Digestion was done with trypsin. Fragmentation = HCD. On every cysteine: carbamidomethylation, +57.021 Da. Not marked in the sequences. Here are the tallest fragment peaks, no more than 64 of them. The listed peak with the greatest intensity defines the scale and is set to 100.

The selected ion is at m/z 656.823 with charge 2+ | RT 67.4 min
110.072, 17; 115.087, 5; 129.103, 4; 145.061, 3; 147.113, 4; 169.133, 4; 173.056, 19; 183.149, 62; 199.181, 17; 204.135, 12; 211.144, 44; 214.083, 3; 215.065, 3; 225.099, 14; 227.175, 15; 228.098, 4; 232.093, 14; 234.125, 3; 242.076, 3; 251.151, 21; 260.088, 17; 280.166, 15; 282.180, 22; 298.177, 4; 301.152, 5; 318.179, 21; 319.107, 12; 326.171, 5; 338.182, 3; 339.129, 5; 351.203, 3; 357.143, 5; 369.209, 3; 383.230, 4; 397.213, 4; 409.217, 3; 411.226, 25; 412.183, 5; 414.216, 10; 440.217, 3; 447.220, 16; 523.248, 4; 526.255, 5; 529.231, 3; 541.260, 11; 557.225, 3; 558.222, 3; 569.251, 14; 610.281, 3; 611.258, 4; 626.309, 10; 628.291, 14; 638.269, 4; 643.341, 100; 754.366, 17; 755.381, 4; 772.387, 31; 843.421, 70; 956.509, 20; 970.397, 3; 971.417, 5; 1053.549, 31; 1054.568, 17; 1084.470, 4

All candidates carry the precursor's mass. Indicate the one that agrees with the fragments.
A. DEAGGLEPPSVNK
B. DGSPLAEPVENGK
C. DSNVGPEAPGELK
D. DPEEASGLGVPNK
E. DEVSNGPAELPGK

B
Number of matched b and y ions: 1 for A, 13 for B, 1 for C, 1 for D and 2 for E.

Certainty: 0.99
Identified fragments:
mz,ion
643.341,y6
843.421,y8
183.149,internal-PL-CO
211.144,internal-PL
772.387,y7
1053.549,y10
411.226,internal-PLAE
282.180,internal-PLA
318.179,y3
956.509,y9
173.056,b2
260.088,b3
754.366,y7-H2O
447.220,y4
280.166,internal-SPL-H2O
232.093,a3
204.135,y2
541.260,b6
626.309,y6-NH3
301.152,y3-NH3
357.143,b4
339.129,b4-H2O
326.171,internal-EPV
129.103,y1-H2O
523.248,b6-H2O
298.177,internal-SPL
147.113,y1
440.217,internal-PVEN
242.076,b3-H2O
145.061,a2